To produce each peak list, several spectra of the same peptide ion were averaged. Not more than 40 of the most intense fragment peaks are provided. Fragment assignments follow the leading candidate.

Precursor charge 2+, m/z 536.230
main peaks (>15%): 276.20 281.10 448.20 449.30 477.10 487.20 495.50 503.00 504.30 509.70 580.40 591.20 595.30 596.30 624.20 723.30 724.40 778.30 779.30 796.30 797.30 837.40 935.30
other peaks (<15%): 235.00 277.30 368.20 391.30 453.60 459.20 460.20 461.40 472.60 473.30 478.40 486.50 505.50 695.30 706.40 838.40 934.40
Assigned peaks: 276.20 = y2 +TR | 391.30 = y3 +D | 448.20 = y4 +G | 595.30 = y5 +F | 723.30 = y6 +Q | 837.40 = y7 +N | 235.00 = b2 +M[Oxidation]S | 477.10 = b4 +NQ | 624.20 = b5 +F | 796.30 = b7 +GD | 459.20 = b4-18 | 778.30 = b7-18 | 779.30 = b7-17 | 449.30 = y4 isotope | 596.30 = y5 isotope | 724.40 = y6 isotope | 797.30 = b7 isotope | 838.40 = y7 isotope
Likeliest peptide: M[Oxidation]SNQFGDTR
Match confidence: confident
PTMs: oxidation on M1
Molecular formula: C42H66N14O17S
Monoisotopic mass: 1070.4451 Da
Matched intensity: 60%
Organism: Escherichia coli

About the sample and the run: Material from Escherichia coli was analysed. Spectra were acquired by CID fragmentation. Fragment masses are of low resolution, good to about 0.5 m/z.